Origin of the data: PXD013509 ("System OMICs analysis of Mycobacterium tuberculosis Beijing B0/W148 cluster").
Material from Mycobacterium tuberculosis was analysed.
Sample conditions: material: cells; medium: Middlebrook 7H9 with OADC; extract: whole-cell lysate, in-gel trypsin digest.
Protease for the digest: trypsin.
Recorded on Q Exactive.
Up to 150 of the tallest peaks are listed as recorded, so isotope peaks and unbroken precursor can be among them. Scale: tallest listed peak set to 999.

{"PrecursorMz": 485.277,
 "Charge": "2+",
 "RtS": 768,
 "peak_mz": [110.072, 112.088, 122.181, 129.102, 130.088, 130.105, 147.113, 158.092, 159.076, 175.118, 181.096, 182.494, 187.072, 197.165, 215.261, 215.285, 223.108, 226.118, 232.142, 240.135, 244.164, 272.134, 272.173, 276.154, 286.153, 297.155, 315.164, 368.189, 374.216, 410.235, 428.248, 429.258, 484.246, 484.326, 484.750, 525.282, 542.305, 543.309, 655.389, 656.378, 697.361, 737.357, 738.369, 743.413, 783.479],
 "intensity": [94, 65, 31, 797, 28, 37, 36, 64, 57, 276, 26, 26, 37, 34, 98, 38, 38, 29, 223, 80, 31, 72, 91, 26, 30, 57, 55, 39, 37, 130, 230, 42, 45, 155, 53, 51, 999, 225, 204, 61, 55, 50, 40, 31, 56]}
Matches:
- GEKLPAAQR [99%]
Chemical formula: C41H72N14O13
Protein match: RNA polymerase sigma factor SigA (sigA, P9WGI1)
Organism: Mycobacterium tuberculosis
Measured neutral mass: 968.539 Da
Order not shown by the fragments: G1-E2, P5-A6, A7-Q8
Assigned peaks: 112.09: immonium R-NH3; 158.09: y1-NH3+; 159.08: a2+; 175.12: y1+; 187.07: b2+; 240.14: internal PAA; 286.15: y2-NH3+; 297.16: b3-H2O+; 315.16: b3+; 368.19: internal PAAQ; 374.22: y3+; 410.24: b4-H2O+; 428.25: b4+; 525.28: y5-NH3+; 542.31: y5+; 543.31: y5+ iso1; 655.39: y6+; 783.48: y7+